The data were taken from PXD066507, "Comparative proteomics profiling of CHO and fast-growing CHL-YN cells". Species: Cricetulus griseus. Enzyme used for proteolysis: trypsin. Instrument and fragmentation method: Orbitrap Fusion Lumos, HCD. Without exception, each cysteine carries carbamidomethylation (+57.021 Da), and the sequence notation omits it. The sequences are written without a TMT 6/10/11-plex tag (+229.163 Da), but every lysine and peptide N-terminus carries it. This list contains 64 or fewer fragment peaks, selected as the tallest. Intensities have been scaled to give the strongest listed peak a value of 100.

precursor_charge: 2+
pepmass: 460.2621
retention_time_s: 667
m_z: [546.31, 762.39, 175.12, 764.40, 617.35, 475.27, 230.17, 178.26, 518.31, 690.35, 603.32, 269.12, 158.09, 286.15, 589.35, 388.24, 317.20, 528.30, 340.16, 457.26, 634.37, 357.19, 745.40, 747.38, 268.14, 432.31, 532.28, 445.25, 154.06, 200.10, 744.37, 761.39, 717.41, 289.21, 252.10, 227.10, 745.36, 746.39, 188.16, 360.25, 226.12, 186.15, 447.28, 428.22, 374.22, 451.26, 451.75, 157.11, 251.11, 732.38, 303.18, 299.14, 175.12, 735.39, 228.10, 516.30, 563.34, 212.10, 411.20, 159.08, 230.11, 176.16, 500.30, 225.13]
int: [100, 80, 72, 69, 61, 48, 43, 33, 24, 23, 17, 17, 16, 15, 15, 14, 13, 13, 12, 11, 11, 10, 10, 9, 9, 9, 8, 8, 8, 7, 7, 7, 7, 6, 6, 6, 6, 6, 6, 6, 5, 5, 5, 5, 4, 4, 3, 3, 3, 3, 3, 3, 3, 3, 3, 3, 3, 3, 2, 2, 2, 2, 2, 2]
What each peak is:
ion	m/z
b4	546.31
y1	175.12
b5	617.35
b3	475.27
cleaved tag	230.17
a4	518.31
y6	603.32
y1-NH3	158.09
y2-NH3	286.15
a5	589.35
b2	388.24
b1	317.20
b4-H2O	528.30
b3-H2O	457.26
y3-NH3	357.19
b6	745.40
y5	532.28
y4	445.25
int. AQ	200.10
a6	717.41
a1	289.21
a2	360.25
a3	447.28
y4-NH3	428.22
y3	374.22
p-H2O 2+	451.26
p-NH3 2+	451.75
y1-H2O	157.11
y2	303.18
int. ASA-H2O	212.10
int. AS	159.08
int. ASA	230.11
Matches: {"SASAAQR": "very strong"}
Modified residues: only the fixed ones
Theoretical neutral mass: 918.5086 Da
Cleavages seen: 6 of 6
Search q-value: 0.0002
Neutral mass: 918.510 Da
Stretches of unproven order: none